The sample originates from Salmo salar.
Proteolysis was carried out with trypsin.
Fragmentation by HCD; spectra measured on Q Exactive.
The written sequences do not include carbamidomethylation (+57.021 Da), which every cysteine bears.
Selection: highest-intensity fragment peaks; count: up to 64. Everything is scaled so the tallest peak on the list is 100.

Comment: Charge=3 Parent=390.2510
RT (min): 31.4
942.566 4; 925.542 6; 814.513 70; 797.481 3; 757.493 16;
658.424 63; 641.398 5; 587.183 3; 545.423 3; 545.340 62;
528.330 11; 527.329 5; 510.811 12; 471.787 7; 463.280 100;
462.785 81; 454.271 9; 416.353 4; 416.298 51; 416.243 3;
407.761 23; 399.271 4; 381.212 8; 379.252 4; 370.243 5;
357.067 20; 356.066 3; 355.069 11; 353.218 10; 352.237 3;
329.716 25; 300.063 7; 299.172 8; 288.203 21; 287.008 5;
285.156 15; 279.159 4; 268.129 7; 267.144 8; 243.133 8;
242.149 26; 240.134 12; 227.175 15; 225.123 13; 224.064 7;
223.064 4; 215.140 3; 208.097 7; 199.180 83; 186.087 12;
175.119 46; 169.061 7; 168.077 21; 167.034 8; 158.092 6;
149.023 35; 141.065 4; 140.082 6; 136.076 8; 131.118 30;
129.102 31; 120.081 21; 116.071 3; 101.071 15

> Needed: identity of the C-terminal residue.
That is arginine (R).

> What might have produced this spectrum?
ILQGVLEKIR - 99%

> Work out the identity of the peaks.
y8-NH3++ at 463.280, a2 at 199.180, y8-H2O++ at 462.785, y7 at 814.513, y5 at 658.424, y4 at 545.340, y3 at 416.298, y1 at 175.119, internal LQ at 242.149, y5++ at 329.716, y7++ at 407.761, y2 at 288.203, y6 at 757.493, b2 at 227.175, Q immonium at 101.071, internal QGV at 285.156, internal LE-H2O at 225.123, internal QG at 186.087, y9++ at 528.330, internal LQG at 299.172, internal LE at 243.133, y8++ at 471.787, y8-NH3 at 925.542, y1-NH3 at 158.092, y4-H2O at 527.329, y6-H2O++ at 370.243, y5-NH3 at 641.398, y3-NH3 at 399.271, y6++ at 379.252, y8 at 942.566, y7-NH3 at 797.481, internal LE-CO at 215.140

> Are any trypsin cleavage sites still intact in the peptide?
The missed-cleavage count is 1, with no cut after K8.

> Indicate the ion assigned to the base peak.
Peak m/z 463.280 -> y8-NH3++: the last 8 residues (QGVLEKIR), charge 2+ after loss of ammonia.